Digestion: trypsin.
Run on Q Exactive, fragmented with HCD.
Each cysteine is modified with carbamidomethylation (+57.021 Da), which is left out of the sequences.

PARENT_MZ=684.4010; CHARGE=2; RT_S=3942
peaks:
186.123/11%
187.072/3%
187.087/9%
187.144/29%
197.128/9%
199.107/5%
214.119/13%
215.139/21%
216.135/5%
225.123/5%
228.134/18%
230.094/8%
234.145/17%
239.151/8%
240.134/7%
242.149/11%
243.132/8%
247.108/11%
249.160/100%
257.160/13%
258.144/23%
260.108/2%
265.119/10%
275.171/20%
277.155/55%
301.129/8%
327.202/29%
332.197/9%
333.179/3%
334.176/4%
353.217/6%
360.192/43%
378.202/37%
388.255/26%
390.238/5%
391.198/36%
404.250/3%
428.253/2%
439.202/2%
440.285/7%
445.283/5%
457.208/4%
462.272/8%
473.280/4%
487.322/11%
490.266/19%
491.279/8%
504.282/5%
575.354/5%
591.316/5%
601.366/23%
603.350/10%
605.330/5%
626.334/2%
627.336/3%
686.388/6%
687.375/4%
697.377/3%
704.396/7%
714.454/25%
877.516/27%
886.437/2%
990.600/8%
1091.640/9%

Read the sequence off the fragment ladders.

With m/z 684.4010 and charge 2+, the precursor has a neutral mass of 1366.787 Da.

y series (read from the C-terminus; start 19.018, water plus a proton):
y2 275.171: +256.153 = maybe K + Q; order not shown
y3 388.255: +113.084 = L/I
y4 487.322: +99.067 = V
y5 601.366: +114.044 = N
y6 714.454: +113.088 = L/I
y7 877.516: +163.062 = Y
y8 990.600: +113.084 = L/I
y9 1091.640: +101.040 = T
Step from the final y ion to the whole peptide (MH+): 276.15 = maybe L/I + Y; order not shown

b-ion ladder, read starting at the N-terminus, from a single proton (1.007):
b2 277.155: +276.148 = maybe L/I + Y; order not shown
b3 378.202: +101.047 = T
b4 491.279: +113.077 = L/I

Sequence with mass gaps: <276.148>TLYLNVL<256.153>. Mass does not tell L from I, so L stands for either.

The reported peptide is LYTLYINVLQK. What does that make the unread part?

LY weighs 276.147, for the gap of 276.148.
QK weighs 256.154, for the gap of 256.153.
Its calculated mass is 1366.786 Da, and the precursor gives 1366.787.

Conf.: 0.99
Peak annotations: 275.171 y2; 388.255 y3; 487.322 y4; 601.366 y5; 714.454 y6; 877.516 y7; 990.600 y8; 1091.640 y9; 277.155 b2; 378.202 b3; 491.279 b4; 257.160 y2-H2O; 258.144 y2-NH3; 360.192 b3-H2O; 473.280 b4-H2O; 249.160 a2; 186.123 int(NV-CO); 187.144 int(TL-CO); 197.128 int(TL-H2O); 214.119 int(NV); 215.139 int(TL); 228.134 int(IN); 242.149 int(LQ); 247.108 int(YT-H2O); 265.119 int(YT); 327.202 int(INV); 390.238 int(LYI); 391.198 int(YIN); 440.285 int(INVL); 490.266 int(YINV); 504.282 int(LYIN)